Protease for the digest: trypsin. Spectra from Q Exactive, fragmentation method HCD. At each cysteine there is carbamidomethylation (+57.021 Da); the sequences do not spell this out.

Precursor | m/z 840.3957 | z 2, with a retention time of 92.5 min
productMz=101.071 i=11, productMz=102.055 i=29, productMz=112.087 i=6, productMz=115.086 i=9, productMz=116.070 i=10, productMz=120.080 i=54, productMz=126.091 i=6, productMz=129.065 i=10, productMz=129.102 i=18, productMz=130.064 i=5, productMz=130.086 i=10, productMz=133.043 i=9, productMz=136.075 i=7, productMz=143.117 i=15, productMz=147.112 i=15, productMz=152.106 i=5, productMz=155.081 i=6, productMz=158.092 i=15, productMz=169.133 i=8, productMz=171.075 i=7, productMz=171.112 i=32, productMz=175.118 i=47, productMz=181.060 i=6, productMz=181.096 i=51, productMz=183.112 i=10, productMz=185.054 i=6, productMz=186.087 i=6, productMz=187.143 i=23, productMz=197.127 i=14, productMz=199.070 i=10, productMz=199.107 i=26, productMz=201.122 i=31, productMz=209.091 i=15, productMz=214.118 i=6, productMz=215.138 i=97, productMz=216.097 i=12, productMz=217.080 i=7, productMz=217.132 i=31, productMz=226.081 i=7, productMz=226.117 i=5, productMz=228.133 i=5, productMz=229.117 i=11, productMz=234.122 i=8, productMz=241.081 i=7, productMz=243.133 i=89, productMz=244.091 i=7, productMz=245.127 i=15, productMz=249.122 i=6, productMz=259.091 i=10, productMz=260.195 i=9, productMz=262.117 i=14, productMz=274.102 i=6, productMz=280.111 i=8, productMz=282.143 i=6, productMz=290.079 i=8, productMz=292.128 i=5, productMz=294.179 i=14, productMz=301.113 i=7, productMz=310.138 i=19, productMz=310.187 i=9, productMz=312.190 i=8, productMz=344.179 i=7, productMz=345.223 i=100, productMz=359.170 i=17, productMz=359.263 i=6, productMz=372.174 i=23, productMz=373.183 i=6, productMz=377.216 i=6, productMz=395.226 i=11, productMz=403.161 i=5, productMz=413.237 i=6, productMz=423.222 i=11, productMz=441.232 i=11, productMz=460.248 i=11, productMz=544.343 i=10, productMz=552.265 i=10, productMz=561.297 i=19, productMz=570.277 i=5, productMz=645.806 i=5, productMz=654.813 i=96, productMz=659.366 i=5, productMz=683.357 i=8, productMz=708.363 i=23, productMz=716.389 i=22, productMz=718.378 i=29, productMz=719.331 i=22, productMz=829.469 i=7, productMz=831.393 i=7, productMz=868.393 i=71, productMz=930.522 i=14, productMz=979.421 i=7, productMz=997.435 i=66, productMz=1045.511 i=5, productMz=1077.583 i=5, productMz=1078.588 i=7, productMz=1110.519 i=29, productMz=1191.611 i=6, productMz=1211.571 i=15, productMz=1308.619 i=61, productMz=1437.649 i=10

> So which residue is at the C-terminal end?
Arginine, i.e. R.

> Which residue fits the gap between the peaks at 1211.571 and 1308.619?
The two peaks differ by 97.048; this matches proline (P), residue mass 97.053.

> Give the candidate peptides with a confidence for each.
LEEPTLECFTDGLR
Confidence: 0.90

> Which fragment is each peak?
| m/z | ion |
|---|---|
| 102.055 | imm. E |
| 112.087 | imm. R-NH3 |
| 120.080 | imm. F |
| 133.043 | imm. C(cam) |
| 143.117 | int. GL-CO |
| 158.092 | y1-NH3 |
| 171.112 | int. GL |
| 175.118 | y1 |
| 181.096 | int. PT-H2O |
| 199.070 | int. TD-H2O |
| 199.107 | int. PT |
| 215.138 | a2 |
| 217.080 | int. TD |
| 241.081 | int. EE-H2O |
| 243.133 | b2 |
| 249.122 | int. FT |
| 259.091 | int. EE |
| 274.102 | int. TDG |
| 290.079 | int. EC |
| 294.179 | int. PTL-H2O |
| 312.190 | int. PTL |
| 344.179 | a3 |
| 345.223 | y3 |
| 372.174 | b3 |
| 403.161 | int. LEC |
| 441.232 | int. EPTL |
| 460.248 | y4 |
| 552.265 | b5-H2O |
| 561.297 | y5 |
| 570.277 | b5 |
| 645.806 | y11-H2O²⁺ |
| 654.813 | y11²⁺ |
| 683.357 | b6 |
| 708.363 | y6 |
| 719.331 | y12²⁺ |
| 831.393 | precursor-H2O²⁺ |
| 868.393 | y7 |
| 979.421 | y8-H2O |
| 997.435 | y8 |
| 1110.519 | y9 |
| 1211.571 | y10 |
| 1308.619 | y11 |
| 1437.649 | y12 |

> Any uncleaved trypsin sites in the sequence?
Missed sites: 0.